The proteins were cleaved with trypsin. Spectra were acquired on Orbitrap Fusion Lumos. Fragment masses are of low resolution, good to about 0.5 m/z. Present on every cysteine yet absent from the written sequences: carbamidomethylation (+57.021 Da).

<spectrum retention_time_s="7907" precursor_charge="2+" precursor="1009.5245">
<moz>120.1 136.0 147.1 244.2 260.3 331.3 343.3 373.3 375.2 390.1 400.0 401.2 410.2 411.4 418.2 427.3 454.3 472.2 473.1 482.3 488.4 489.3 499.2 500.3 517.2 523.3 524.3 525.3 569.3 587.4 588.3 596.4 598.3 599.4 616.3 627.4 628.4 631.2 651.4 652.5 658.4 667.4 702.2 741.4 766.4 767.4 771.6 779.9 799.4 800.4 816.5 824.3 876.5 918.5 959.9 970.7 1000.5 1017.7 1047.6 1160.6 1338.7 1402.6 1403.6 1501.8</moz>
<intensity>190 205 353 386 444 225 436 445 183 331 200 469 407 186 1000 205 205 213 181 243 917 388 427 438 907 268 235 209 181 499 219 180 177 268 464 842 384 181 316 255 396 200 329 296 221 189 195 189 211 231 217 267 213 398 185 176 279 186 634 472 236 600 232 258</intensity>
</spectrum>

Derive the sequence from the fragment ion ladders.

The precursor sits at m/z 1009.5245 with charge 2+, so the neutral mass is 2017.034 Da.

y-ion series, C-terminus onward, starting at 19.018 (water plus a proton):
y1 147.1: +128.1 = K/Q
y2 260.3: +113.2 = L/I
y3 373.3: +113.0 = L/I
y4 488.4: +115.1 = D
y5 587.4: +99.0 = V
y6 658.4: +71.0 = A
y7 771.6: +113.2 = L/I
y8 918.5: +146.9 = a mass that would fit F, or M(+15.99)
y9 1047.6: +129.1 = E
y10 1160.6: +113.0 = L/I
y12 1402.6: +242.0 = a gap that may be E + L/I, or K/Q + N (this step gives no order)
y13 1501.8: +99.2 = V
Subtracting the last y ion from MH+: 516.2 = unidentified residues

b series | from N-terminus | start H+ (1.007):
b? 418.2: +417.2 = unidentified residues
b? 517.2: +99.0 = V
b? 616.3: +99.1 = V

Sequence with mass gaps: (417.2 Da)VV(242.0 Da)LE(146.9 Da)LAVDLL(K/Q). L is written for L/I.

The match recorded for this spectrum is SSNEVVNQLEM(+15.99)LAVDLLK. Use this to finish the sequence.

417.2 Da is SSNE, whose residues add up to 417.150.
242.0 Da is NQ, whose residues add up to 242.102.
146.9 Da is M(+15.99), whose residues add up to 147.035.
Its calculated mass is 2017.040 Da, and the precursor gives 2017.034.

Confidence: 99%
Peaks accounted for: {"y1": 147.1, "y2": 260.3, "y3": 373.3, "a4": 390.1, "b4-H2O": 400.0, "b4-NH3": 401.2, "b4": 418.2, "y4": 488.4, "y4 M+1": 489.3, "b5-H2O": 499.2, "b5": 517.2, "y5-H2O": 569.3, "y5": 587.4, "b6-H2O": 598.3, "b6-NH3": 599.4, "b6": 616.3, "y6": 658.4, "y12^2+": 702.2, "y7": 771.6, "y8": 918.5, "precursor-H2O^2+": 1000.5, "y9": 1047.6, "y10": 1160.6, "y12": 1402.6, "y12 M+1": 1403.6, "y13": 1501.8}